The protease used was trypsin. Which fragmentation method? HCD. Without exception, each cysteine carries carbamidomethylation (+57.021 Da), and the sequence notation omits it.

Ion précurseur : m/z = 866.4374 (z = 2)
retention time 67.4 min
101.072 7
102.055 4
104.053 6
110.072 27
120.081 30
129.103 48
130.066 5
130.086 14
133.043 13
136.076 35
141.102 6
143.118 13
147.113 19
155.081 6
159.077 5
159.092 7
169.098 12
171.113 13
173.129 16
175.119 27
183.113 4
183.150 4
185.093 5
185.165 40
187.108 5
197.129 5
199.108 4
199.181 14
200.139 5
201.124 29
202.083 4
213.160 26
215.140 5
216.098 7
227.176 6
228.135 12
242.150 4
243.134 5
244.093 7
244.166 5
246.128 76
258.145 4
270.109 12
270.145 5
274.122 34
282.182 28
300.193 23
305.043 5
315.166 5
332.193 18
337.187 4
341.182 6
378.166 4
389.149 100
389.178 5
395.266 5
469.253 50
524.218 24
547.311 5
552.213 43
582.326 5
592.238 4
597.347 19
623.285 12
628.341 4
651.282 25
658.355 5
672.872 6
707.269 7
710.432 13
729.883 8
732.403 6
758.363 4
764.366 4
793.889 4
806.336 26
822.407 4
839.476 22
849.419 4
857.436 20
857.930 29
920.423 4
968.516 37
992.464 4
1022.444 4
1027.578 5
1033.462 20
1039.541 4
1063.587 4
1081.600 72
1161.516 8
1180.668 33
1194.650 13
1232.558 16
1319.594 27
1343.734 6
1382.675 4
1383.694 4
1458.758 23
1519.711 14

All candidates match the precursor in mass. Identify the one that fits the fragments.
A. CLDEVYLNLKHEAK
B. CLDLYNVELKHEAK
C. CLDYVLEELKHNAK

Option: C; peptide: CLDYVLEELKHNAK. Looking at matched b and y ions, we get 7 for A, 6 for B and 18 for C.

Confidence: firm, 99%
Ion assignments: E immonium at 102.055, H immonium at 110.072, y1-H2O at 129.103, y1-NH3 at 130.086, a1 at 133.043, Y immonium at 136.076, y1 at 147.113, internal VL-CO at 185.165, y2-H2O at 200.139, y2-NH3 at 201.124, internal VL at 213.160, internal LE-CO at 215.140, internal LE at 243.134, a2 at 246.128, b2 at 274.122, y3-NH3 at 315.166, y3 at 332.193, internal DYV at 378.166, b3 at 389.149, y4 at 469.253, a4 at 524.218, b4 at 552.213, y10-NH3++ at 582.326, y5 at 597.347, a5 at 623.285, b5 at 651.282, y6 at 710.432, y12++ at 729.883, b6 at 764.366, y7 at 839.476, precursor-H2O++ at 857.436, precursor-NH3++ at 857.930, y8 at 968.516, b8 at 1022.444, y9-H2O at 1063.587, y9 at 1081.600, y10 at 1180.668, y11 at 1343.734, b11-H2O at 1382.675, y12 at 1458.758